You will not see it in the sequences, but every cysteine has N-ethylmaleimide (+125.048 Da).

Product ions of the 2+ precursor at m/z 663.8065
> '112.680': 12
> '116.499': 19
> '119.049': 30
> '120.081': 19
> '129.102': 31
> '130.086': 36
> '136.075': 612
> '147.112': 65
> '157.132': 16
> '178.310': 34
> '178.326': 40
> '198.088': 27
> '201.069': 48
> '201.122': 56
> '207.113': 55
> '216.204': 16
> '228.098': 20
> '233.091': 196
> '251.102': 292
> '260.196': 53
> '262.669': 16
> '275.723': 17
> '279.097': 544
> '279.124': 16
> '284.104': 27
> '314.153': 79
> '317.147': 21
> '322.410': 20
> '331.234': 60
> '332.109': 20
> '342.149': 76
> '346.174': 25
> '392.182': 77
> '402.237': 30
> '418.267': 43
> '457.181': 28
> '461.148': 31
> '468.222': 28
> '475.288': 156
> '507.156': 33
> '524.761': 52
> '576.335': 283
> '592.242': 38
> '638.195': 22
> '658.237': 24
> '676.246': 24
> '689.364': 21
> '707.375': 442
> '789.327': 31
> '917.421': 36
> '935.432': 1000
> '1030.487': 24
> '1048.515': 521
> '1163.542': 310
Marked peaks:
- 935.43: y8
- 136.08: immonium Y
- 279.10: b2
- 1048.52: y9
- 707.38: y7
- 1163.54: y10
- 251.10: a2
- 576.34: y6
- 475.29: y5
- 314.15: int(IC-CO)
- 392.18: b3
- 342.15: int(IC)
- 147.11: y1
- 331.23: y3
- 260.20: y2
- 524.76: y9(2+)
- 418.27: y4
- 917.42: y8-H2O
- 130.09: y1-NH3
- 461.15: int(CMT)
- 129.10: y1-H2O
- 468.22: y8(2+)
- 317.15: int(TGSA)
- 689.36: y7-H2O
Call: YDICMTGSALK (prob. 0.99)
Calculated monoisotopic mass: 1325.5996 Da
Cleavages seen: 10 of 10
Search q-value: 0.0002
Stretches of unproven order: none

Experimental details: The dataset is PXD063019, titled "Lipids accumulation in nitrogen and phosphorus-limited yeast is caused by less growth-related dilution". The study covers Yarrowia lipolytica and Rhodotorula toruloides. Recorded for this sample: strain: IFO0880; material: cells; method: label-free data-dependent acquisition, Orbitrap Fusion Lumos. The proteins had been digested by trypsin. The experiment used HCD for fragmentation.